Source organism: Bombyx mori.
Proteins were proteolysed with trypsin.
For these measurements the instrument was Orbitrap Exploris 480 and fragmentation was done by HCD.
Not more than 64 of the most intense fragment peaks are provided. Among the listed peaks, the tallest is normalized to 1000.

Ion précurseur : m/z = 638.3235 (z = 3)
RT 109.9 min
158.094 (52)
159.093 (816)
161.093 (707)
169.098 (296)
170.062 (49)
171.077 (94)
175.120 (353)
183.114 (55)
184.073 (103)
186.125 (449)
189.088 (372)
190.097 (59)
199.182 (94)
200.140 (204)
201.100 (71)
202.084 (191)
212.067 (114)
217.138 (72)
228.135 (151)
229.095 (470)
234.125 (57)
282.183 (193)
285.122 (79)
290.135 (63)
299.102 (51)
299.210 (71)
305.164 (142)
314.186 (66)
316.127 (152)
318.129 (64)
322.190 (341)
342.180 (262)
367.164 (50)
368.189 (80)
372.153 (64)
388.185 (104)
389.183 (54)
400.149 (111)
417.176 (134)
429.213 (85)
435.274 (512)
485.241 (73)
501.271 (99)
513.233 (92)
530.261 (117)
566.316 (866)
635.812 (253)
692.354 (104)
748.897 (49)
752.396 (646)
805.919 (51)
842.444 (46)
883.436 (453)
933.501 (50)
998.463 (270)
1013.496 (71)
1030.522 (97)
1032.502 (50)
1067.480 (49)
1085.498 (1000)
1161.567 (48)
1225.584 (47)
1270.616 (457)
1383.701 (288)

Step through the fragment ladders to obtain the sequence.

The precursor at m/z 638.3235, charge 3+, has a neutral mass of 1911.949 Da.

Stepping through the y ions from the C-terminus, beginning from water plus a proton (19.018):
y1 175.120: +156.102 = R
y2 322.190: +147.070 = F
y3 435.274: +113.084 = L/I
y4 566.316: +131.042 = M
y5 752.396: +186.080 = W
y6 883.436: +131.040 = M
y7 998.463: +115.027 = D
y8 1085.498: +87.035 = S
y9 1270.616: +185.118 = K(+57.02)
y10 1383.701: +113.085 = L/I
Mass difference, last y ion to MH+: 529.25 = unidentified residues

b fragments, read from the N-terminus, starting with one proton (1.007):
b2 189.088: +188.081 = a gap that could be G + M, or S + T
b4 417.176: +228.088 = a gap that could be M + P, or N + N
b5 530.261: +113.085 = L/I
b(n) 1030.522: +500.261 = unidentified residues
b(n) 1161.567: +131.045 = M

Reading, N- to C-terminus: {188.081}{228.088}LLK[+57.0215]SDMWMLFR (unresolved stretches are given as masses). Read L as L or I.

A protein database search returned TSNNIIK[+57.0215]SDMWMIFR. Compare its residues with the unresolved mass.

188.081: TS, 188.080 by calculation
228.088: NN, 228.086 by calculation
Calculated mass 1911.934 Da; observed 1911.949 Da.

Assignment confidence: 90%
Peak identities:
158.09 → y1-NH3
159.09 → immonium W
161.09 → a2
171.08 → b2-H2O
175.12 → y1
184.07 → SN-H2O internal
189.09 → b2
200.14 → NI-CO internal
201.10 → NN-CO internal
202.08 → SN internal
228.14 → NI internal
229.10 → NN internal
285.12 → b3-H2O
290.14 → MW-CO internal
299.21 → IK[+57.0215] internal
305.16 → y2-NH3
316.13 → SNN internal
318.13 → MW internal
322.19 → y2
342.18 → NNI internal
368.19 → y5-NH3^2
388.19 → K[+57.0215]SD internal
389.18 → a4
400.15 → b4-NH3
417.18 → b4
429.21 → SNNI internal
435.27 → y3
501.27 → IK[+57.0215]SD internal
513.23 → b5-NH3
530.26 → b5
566.32 → y4
635.81 → y9^2
692.35 → y10^2
748.90 → y11^2
752.40 → y5
805.92 → y12^2
883.44 → y6
998.46 → y7
1013.50 → b9-NH3
1030.52 → b9
1067.48 → y8-H2O
1085.50 → y8
1161.57 → b10
1270.62 → y9
1383.70 → y10